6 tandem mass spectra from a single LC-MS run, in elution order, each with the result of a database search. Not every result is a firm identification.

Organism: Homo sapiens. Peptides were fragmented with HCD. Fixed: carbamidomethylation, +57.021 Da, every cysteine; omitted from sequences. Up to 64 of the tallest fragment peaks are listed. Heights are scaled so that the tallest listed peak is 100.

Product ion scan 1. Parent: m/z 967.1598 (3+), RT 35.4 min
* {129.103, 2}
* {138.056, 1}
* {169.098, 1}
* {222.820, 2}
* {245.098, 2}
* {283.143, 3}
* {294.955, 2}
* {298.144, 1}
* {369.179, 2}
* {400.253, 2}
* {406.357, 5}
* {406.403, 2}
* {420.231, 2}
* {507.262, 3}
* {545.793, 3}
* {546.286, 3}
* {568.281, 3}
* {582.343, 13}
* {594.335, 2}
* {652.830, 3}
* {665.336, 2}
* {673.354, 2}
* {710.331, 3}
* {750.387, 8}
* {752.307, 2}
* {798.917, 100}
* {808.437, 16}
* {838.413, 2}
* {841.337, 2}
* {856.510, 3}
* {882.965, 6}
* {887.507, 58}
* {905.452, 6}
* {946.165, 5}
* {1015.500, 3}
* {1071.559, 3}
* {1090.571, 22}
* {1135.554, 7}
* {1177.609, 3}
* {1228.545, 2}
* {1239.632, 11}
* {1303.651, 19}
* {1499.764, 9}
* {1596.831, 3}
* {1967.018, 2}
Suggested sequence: PKPAEAPM[+15.9949]PAEPAPPGPASPGGAPEPPAAAR (prob. 0.90)
PTMs: oxidation on M8 | Protein match: Cadherin-related family member 5 (CDHR5, Q9HBB8) | Order not fixed by the main ion series: P1-A6, P7-M8, P9-E11, P12-A13, P15-G16, P17-A18, P20-A23, P24-E25, P26-R31
Matched peaks: 582.343 (y6) | 808.437 (y8) | 1090.571 (y12) | 545.793 (y12++) | 1177.609 (y13) | 673.354 (y15++) | 1499.764 (y17) | 750.387 (y17++) | 1596.831 (y18) | 798.917 (y18++) | 882.965 (y20++) | 594.335 (b6) | 838.413 (b8) | 1135.554 (b11) | 568.281 (b11++) | 1303.651 (b13) | 905.452 (b19++) | 1071.559 (b11-CH4SO) | 169.098 (int(PA)) | 245.098 (int(PM[+15.9949])) | 283.143 (int(PGGA)) | 298.144 (int(PAE)) | 369.179 (int(PAEA)) | 420.231 (int(PAPPG)) | 507.262 (int(PPGPAS))

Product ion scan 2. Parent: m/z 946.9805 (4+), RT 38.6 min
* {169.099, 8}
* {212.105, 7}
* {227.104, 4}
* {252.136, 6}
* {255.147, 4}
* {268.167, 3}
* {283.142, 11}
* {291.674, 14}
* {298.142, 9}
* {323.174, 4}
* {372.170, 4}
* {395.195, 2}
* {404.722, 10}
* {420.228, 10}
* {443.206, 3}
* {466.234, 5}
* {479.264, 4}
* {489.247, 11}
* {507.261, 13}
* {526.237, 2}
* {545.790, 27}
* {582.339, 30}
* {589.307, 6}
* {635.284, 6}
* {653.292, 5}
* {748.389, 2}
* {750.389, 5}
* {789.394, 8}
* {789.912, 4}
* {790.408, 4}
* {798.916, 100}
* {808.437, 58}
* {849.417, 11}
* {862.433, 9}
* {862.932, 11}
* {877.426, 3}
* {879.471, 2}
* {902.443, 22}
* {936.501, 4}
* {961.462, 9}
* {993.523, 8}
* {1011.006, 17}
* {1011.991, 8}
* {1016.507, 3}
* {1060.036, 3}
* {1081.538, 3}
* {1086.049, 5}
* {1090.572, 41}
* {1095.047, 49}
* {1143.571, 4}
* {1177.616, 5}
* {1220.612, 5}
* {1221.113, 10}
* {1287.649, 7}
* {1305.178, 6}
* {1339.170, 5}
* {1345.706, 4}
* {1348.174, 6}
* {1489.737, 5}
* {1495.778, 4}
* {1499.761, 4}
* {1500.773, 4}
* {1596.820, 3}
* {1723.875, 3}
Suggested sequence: APVPSPTHDPKPAEAPMPAEPAPPGPASPGGAPEPPAAAR (prob. 0.90)
PTMs: none | Protein match: Cadherin-related family member 5 (CDHR5, Q9HBB8) | Order not fixed by the main ion series: A1-P2, P4-D9, P10-A15, P16-M17, P18-E20, P21-A22, P24-G25, P26-A27, P33-E34, P35-R40
Matched peaks: 582.339 (y6) | 291.674 (y6++) | 808.437 (y8) | 404.722 (y8++) | 879.471 (y9) | 936.501 (y10) | 993.523 (y11) | 1090.572 (y12) | 545.790 (y12++) | 1177.616 (y13) | 589.307 (y13++) | 1345.706 (y15) | 1499.761 (y17) | 750.389 (y17++) | 1596.820 (y18) | 798.916 (y18++) | 169.099 (b2) | 268.167 (b3) | 902.443 (b9) | 1495.778 (b15) | 748.389 (b15++) | 1723.875 (b17) | 862.433 (b17++) | 1011.006 (b20++) | 1095.047 (b22++) | 1143.571 (b23++) | 1220.612 (b25++) | 1348.174 (b28++) | 789.912 (y18-H2O++) | 790.408 (y18-NH3++) | 1086.049 (b22-H2O++) | 1339.170 (b28-H2O++) | 212.105 (int(PGG)) | 227.104 (int(EP)) | 252.136 (int(PPG)) | 283.142 (int(PGGA)) | 298.142 (int(PAE)) | 323.174 (int(APPG)) | 395.195 (int(PAEP)) | 420.228 (int(PAPPG)) | 466.234 (int(PAEAP)) | 507.261 (int(PPGPAS)) | 526.237 (int(PMPAE)) | 635.284 (int(PSPTHD)) | 862.932 (b17++ M+1) | 1221.113 (b25++ M+1) | 1500.773 (y17 M+1)

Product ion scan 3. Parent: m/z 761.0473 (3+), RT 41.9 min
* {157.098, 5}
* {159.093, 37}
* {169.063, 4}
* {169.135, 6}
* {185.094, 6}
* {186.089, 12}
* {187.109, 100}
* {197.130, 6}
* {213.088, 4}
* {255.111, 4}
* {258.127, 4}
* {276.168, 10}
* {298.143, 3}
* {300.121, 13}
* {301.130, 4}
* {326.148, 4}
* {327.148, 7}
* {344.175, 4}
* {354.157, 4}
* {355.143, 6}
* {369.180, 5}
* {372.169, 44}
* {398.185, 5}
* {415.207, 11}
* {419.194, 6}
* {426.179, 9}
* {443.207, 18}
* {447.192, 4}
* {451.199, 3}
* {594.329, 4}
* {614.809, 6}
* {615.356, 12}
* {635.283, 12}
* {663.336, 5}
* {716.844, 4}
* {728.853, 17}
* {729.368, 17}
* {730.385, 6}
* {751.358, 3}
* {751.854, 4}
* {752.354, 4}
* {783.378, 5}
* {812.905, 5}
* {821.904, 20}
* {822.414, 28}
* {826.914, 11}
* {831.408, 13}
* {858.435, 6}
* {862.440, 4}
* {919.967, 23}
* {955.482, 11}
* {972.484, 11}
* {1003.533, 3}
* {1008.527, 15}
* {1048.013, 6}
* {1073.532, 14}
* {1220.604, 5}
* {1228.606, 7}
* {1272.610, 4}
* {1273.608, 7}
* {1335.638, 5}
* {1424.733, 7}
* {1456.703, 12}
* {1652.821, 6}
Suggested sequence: ANWAPVPSPTHDPKPAEAPMPA (prob. 0.90)
PTMs: none | Protein match: Cadherin-related family member 5 (CDHR5, Q9HBB8) | Order not fixed by the main ion series: A1-N2, P5-V6, P7-D12, P13-K14, P15-A18, P19-M20, P21-A22
Matched peaks: 187.109 (y2) | 415.207 (y4) | 783.378 (y8) | 1008.527 (y10) | 821.904 (y16++) | 919.967 (y18++) | 955.482 (y19++) | 186.089 (b2) | 372.169 (b3) | 443.207 (b4) | 1273.608 (b12) | 1048.013 (b20++) | 812.905 (y16-H2O++) | 862.440 (y17-H2O++) | 169.063 (b2-NH3) | 354.157 (b3-H2O) | 355.143 (b3-NH3) | 426.179 (b4-NH3) | 344.175 (a3) | 157.098 (int(PS-CO)) | 169.135 (int(PV-CO)) | 185.094 (int(PS)) | 197.130 (int(PV)) | 213.088 (int(DP)) | 258.127 (int(WA)) | 298.143 (int(PAE)) | 301.130 (int(NW)) | 369.180 (int(PAEA)) | 451.199 (int(PTHD)) | 594.329 (int(PKPAEA)) | 635.283 (int(PSPTHD)) | 159.093 (immonium W)

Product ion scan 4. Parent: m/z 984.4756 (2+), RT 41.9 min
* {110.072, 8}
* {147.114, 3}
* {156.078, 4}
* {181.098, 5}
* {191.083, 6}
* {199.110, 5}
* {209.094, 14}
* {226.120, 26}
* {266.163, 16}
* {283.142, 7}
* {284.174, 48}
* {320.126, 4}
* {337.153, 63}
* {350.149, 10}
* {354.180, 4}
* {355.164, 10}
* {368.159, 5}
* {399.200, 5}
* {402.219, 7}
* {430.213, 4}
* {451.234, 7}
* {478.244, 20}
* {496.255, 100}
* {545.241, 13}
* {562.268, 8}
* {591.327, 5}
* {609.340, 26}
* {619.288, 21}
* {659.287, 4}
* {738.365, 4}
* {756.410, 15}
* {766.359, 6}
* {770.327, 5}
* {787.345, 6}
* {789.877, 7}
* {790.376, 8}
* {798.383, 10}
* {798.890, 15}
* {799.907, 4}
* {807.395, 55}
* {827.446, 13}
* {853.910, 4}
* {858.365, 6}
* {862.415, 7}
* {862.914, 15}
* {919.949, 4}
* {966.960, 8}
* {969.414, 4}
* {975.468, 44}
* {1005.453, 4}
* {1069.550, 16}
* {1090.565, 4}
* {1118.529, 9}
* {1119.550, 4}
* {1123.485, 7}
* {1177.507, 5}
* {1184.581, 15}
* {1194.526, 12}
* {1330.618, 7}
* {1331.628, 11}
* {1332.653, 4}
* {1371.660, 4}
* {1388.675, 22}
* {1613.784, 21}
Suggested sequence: EPQPQGFDNQAFLPDHK (prob. 0.99)
PTMs: none | Protein match: Cadherin-related family member 5 (CDHR5, Q9HBB8) | Order not fixed by the main ion series: P2-Q3, P4-Q5, G6-F7, N9-Q10
Matched peaks: 147.114 (y1) | 284.174 (y2) | 399.200 (y3) | 496.255 (y4) | 609.340 (y5) | 756.410 (y6) | 827.446 (y7) | 1069.550 (y9) | 1184.581 (y10) | 1388.675 (y12) | 1613.784 (y14) | 807.395 (y14++) | 919.949 (y16++) | 355.164 (b3) | 266.163 (y2-H2O) | 478.244 (y4-H2O) | 591.327 (y5-H2O) | 798.383 (y14-H2O++) | 862.415 (y15-H2O++) | 862.914 (y15-NH3++) | 209.094 (b2-H2O) | 337.153 (b3-H2O) | 562.268 (b5-H2O) | 619.288 (b6-H2O) | 766.359 (b7-H2O) | 1123.485 (b10-H2O) | 1194.526 (b11-H2O) | 199.110 (a2) | 975.468 (precursor-H2O++) | 226.120 (int(PQ)) | 283.142 (int(PQG)) | 320.126 (int(GFD)) | 350.149 (int(PDH)) | 354.180 (int(QPQ)) | 430.213 (int(PQGF)) | 451.234 (int(PQPQ)) | 545.241 (int(PQGFD)) | 659.287 (int(PQGFDN)) | 110.072 (immonium H) | 798.890 (y14-H2O++ M+1)

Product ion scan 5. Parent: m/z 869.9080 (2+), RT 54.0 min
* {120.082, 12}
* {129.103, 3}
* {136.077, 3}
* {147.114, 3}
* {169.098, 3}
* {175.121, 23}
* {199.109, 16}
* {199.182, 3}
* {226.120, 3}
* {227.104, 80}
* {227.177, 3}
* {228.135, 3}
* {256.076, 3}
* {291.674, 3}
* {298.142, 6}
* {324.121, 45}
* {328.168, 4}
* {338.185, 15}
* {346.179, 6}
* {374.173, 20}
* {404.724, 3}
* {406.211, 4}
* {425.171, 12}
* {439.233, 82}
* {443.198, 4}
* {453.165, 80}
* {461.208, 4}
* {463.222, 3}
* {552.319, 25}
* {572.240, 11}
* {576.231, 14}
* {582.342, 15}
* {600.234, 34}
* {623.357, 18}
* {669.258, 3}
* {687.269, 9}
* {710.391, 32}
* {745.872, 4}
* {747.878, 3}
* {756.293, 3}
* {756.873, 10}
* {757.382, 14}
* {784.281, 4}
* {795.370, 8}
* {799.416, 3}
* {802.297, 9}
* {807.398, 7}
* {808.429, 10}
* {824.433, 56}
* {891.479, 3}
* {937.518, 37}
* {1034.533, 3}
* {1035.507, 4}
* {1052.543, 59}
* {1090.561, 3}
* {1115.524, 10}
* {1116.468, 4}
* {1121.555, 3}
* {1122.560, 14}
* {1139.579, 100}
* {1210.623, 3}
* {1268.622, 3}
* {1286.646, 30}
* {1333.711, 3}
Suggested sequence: [-17.0265]-QDPEFSDLNSAITYR (prob. 0.99)
PTMs: cyclisation to pyroglutamate on the N-terminus | Protein match: Cadherin-related family member 5 (CDHR5, Q9HBB8) | Order not fixed by the main ion series: Q1-D2
Matched peaks: 175.121 (y1) | 338.185 (y2) | 439.233 (y3) | 552.319 (y4) | 623.357 (y5) | 710.391 (y6) | 824.433 (y7) | 937.518 (y8) | 1052.543 (y9) | 1139.579 (y10) | 1286.646 (y11) | 756.873 (y13++) | 324.121 (b3) | 453.165 (b4) | 600.234 (b5) | 687.269 (b6) | 802.297 (b7) | 1116.468 (b10) | 807.398 (y7-NH3) | 1034.533 (y9-H2O) | 1122.560 (y10-NH3) | 747.878 (y13-H2O++) | 669.258 (b6-H2O) | 784.281 (b7-H2O) | 425.171 (a4) | 572.240 (a5) | 199.109 (int(PE-CO)) | 227.104 (int(PE)) | 228.135 (int(LN)) | 374.173 (int(PEF)) | 461.208 (int(PEFS)) | 463.222 (int(FSDL)) | 576.231 (int(PEFSD)) | 120.082 (immonium F) | 136.077 (immonium Y)

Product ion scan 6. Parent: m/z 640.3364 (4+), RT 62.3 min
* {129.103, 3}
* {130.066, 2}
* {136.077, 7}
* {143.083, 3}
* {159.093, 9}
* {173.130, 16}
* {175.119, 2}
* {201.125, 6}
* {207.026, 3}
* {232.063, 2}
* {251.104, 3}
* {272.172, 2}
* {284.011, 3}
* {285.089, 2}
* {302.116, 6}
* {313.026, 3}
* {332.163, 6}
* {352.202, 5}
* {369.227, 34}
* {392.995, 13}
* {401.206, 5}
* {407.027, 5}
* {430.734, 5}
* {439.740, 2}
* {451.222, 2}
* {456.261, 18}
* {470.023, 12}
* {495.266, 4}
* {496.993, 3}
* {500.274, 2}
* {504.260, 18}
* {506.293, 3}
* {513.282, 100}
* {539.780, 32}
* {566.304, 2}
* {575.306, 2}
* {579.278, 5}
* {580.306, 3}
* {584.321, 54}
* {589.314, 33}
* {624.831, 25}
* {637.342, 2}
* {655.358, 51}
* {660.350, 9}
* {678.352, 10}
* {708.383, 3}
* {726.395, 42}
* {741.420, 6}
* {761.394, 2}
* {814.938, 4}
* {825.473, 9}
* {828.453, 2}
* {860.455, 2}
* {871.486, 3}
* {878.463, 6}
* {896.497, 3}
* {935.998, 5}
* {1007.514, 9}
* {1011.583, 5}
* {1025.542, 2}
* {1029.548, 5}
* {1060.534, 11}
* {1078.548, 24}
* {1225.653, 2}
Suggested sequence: QADLARYSVTQ[+0.9840]VTVEAVAAAGSPPR (prob. 0.45); else QADLARYSVTQVTVEAVAAAGSPPR picked at isotope +1 (prob. 0.25); else Q[+0.9840]ADLARYSVTQVTVEAVAAAGSPPR (prob. 0.20)
Protein match: Cadherin-related family member 5 (CDHR5, Q9HBB8)
Matched peaks, assuming the first: 175.119 (y1) | 272.172 (y2) | 369.227 (y3) | 456.261 (y4) | 513.282 (y5) | 584.321 (y6) | 726.395 (y8) | 825.473 (y9) | 896.497 (y10) | 1025.542 (y11) | 1225.653 (y13) | 655.358 (b6) | 352.202 (y3-NH3) | 495.266 (y5-H2O) | 566.304 (y6-H2O) | 708.383 (y8-H2O) | 637.342 (b6-H2O) | 401.206 (b7-NH3++) | 143.083 (int(AA)) | 173.130 (int(VT-CO)) | 201.125 (int(VT)) | 251.104 (int(YS)) | 451.222 (int(YSVT)) | 136.077 (immonium Y)